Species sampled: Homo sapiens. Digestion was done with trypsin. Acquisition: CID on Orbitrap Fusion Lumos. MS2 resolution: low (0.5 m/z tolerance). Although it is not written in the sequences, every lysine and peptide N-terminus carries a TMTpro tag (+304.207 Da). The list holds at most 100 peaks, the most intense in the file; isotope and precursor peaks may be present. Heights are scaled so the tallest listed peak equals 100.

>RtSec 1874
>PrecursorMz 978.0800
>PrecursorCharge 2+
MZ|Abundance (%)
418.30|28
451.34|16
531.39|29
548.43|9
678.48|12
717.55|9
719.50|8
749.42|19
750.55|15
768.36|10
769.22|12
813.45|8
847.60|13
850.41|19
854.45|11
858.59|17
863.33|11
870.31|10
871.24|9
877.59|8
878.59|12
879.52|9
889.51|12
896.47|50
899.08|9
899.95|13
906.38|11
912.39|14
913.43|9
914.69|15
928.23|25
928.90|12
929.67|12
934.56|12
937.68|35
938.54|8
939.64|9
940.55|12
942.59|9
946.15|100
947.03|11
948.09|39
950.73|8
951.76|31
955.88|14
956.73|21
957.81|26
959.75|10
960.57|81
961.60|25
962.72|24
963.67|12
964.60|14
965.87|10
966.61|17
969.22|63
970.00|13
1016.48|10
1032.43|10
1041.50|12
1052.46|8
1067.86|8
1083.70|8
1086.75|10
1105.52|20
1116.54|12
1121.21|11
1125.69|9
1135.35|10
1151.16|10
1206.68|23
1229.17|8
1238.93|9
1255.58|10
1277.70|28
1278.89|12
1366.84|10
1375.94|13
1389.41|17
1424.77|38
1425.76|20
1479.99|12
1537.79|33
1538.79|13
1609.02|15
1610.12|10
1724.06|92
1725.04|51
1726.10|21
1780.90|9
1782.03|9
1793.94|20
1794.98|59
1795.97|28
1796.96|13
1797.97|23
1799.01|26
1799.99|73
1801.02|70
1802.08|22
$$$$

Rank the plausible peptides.
LIFAGKQLEDGR (99%)

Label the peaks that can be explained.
[(418.30, "b1"), (531.39, "b2"), (678.48, "b3"), (749.42, "b4"), (969.22, "p-H2O++"), (1206.68, "y8"), (1238.93, "b6"), (1277.70, "y9"), (1278.89, "y9 M+1"), (1366.84, "b7"), (1424.77, "y10"), (1425.76, "y10 M+1"), (1479.99, "b8"), (1537.79, "y11"), (1538.79, "y11 M+1"), (1609.02, "b9"), (1610.12, "b9 M+1"), (1724.06, "b10"), (1725.04, "b10 M+1")]